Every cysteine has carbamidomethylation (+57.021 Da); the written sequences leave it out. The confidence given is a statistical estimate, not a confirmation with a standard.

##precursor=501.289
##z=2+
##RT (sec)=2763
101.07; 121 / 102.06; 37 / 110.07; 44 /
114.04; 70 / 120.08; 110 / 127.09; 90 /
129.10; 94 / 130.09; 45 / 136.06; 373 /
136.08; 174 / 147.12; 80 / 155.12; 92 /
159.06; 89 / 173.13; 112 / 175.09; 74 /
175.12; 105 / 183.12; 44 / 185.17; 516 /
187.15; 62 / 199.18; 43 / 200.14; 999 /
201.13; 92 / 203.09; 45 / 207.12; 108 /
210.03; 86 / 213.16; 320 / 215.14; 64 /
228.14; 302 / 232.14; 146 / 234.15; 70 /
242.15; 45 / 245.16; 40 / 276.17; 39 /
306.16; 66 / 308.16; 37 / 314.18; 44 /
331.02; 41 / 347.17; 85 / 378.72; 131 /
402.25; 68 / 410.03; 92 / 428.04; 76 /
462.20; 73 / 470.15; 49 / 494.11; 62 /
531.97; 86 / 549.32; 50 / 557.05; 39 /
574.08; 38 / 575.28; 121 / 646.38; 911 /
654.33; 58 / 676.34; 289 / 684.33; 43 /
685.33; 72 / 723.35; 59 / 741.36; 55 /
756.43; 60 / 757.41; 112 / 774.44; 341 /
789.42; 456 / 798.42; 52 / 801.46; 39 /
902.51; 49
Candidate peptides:
- VLLTLDDGR (90%)
Formula: C43H76N12O15
Monoisotopic mass: 1000.5553 Da
Bonds covered: 7 of 8
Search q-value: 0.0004
From protein: 2-C-methyl-D-erythritol 4-phosphate cytidylyltransferase (ispD, A0A2X0S7J0)
Position in protein: 24-32
Marked peaks: 185.17 a2, 789.42 y7, 213.16 b2, 676.34 y6, 232.14 y2, 175.12 y1, 347.17 y3, 462.20 y4, 902.51 y8

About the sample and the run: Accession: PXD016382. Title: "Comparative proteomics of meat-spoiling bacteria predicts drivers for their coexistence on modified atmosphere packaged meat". Sample details: material: bacterial cells; medium: meat simulation medium; time: exponential growth phase. Enzymatic digestion was performed using trypsin. MS2 spectra: HCD, acquired on Q Exactive HF-X.